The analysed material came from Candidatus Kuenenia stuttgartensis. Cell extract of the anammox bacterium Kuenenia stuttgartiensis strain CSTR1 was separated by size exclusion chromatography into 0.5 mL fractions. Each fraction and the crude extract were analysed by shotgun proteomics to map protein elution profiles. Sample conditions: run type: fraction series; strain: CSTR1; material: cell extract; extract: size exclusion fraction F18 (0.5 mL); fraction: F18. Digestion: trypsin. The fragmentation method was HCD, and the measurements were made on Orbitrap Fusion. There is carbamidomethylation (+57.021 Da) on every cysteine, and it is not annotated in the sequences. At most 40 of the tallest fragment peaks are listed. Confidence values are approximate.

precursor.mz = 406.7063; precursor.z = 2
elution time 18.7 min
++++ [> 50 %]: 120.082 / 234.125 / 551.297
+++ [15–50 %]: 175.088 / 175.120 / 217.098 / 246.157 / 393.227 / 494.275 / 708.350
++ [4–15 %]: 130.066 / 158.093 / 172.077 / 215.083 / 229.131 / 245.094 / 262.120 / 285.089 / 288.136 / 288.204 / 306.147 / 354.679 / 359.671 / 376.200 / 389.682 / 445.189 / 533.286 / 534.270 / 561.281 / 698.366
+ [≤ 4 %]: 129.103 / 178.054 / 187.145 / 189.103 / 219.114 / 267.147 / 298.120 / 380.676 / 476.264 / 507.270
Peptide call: NFGTFAR
ID confidence: 99%
Chemical formula: C37H53N11O10; Calculated monoisotopic mass: 811.3977 Da; Share of listed intensity explained: 72%; Backbone bonds with an ion: 6 of 6; Neutral mass: 811.398 Da; Residues whose order the peaks leave open: none
What each peak is: 551.297 y5, 120.082 Imm-F, 234.125 a2, 175.120 y1, 393.227 y3, 494.275 y4, 246.157 y2, 533.286 y5-H2O, 288.136 internal FGT-H2O, 698.366 y6, 229.131 y2-NH3, 376.200 y3-NH3, 245.094 b2-NH3, 158.093 y1-NH3, 262.120 b2, 534.270 y5-NH3, 306.147 internal FGT, 219.114 internal FA, 476.264 y4-H2O, 267.147 y5-H2O^2+